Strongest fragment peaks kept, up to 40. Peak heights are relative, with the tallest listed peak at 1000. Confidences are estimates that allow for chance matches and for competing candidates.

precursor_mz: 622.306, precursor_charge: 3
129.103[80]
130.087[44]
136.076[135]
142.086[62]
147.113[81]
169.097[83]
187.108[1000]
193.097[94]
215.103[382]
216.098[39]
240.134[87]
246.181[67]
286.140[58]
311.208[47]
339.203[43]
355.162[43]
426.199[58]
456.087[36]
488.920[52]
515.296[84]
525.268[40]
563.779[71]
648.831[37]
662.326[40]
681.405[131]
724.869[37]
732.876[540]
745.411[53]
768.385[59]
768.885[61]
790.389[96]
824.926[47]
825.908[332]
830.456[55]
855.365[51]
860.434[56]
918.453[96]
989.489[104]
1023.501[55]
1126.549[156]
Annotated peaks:
- y1 +K, 147.11
- y2 +V, 246.18
- y9, 918.45
- y10 +A, 989.49
- y11 +H, 1126.55
- y11(2+), 563.78
- y13(2+) +AV, 648.83
- y15(2+) +PA, 732.88
- y16(2+) +D, 790.39
- y17(2+) +A, 825.91
- b2 +DV, 215.10
- b3 +A, 286.14
- y1-H2O, 129.10
- y1-NH3, 130.09
- a2, 187.11
- int(PA), 169.10
- int(ASG), 216.10
- int(PAA), 240.13
- int(PAAV), 339.20
- int(ADPA), 355.16
Likeliest peptide: DVADPAAVHASGNGLDEVK (99%)
Modifications: none | Molecular formula: C78H125N23O30 | Intensity explained: 73% | Measured neutral mass: 1863.896 Da

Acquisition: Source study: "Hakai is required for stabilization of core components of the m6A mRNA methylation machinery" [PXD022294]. The sample was taken from Drosophila melanogaster. Experimental condition: strain: S2R+; material: cells; genotype: control knockdown (lacZ dsRNA). The protein sample was treated with trypsin for digestion. MS/MS on Q Exactive Plus, fragmentation by HCD.